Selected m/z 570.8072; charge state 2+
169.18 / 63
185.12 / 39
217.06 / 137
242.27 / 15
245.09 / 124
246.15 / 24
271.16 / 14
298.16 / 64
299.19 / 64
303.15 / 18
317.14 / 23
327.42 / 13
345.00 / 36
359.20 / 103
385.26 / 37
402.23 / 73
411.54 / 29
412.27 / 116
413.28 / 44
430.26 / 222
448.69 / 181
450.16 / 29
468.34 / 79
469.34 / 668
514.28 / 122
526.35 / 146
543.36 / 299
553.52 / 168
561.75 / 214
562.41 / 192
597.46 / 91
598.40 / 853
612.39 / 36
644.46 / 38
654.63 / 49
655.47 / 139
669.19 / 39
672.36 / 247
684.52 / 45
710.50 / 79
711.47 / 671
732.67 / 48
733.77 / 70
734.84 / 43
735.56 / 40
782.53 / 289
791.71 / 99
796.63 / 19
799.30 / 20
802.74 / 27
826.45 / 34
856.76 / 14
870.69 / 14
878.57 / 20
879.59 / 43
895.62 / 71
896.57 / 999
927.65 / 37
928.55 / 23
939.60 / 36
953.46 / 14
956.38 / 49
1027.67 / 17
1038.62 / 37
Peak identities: y1 (185.12), a2 (217.06), b2 (245.09), y2 (298.16), b3 (359.20), a4 (402.23), y3 or b4-H2O (412.27), b4 (430.26), y8(2+) (448.69), y4 (469.34), y9(2+) (514.28), b5-NH3 (526.35), b5 (543.36), precursor-H2O(2+) (561.75), y5 (598.40), a6 (644.46), b6 (672.36), y6 (711.47), y7 (782.53), b8-NH3 (826.45), y8-H2O (878.57), y8-NH3 (879.59), y8 (896.57), b9-NH3 (939.60)
Possible sequences:
1. LMNALEGNLR(+10.01): 0.99
Modified residues: a heavy SILAC label on R10; Elemental formula: C41[13C]6H83N11[15N]4O15S; Calculated mass: 1139.5996 Da; Mass error: +0.2 ppm; Bonds covered: 8 of 9; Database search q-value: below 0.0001; Protein: Hydrolase ydeN (NWMN_1722, A0A0H3KHA1); Residues: 151-160; Observed mass: 1139.600 Da

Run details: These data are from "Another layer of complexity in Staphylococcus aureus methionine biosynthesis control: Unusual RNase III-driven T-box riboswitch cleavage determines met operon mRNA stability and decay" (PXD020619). Organism(s): Staphylococcus aureus subsp. aureus str. Newman. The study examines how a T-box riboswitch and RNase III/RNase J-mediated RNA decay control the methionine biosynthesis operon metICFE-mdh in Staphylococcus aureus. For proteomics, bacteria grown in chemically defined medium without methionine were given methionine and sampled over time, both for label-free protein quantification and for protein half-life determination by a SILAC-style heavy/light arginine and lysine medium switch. Experimental condition: strain: Newman; material: cells; medium: chemically defined medium without methionine; treatment: methionine addition after methionine deprivation; dose: 10 mM methionine. The enzyme used for digestion was trypsin. MS2 resolution: low (0.5 m/z tolerance).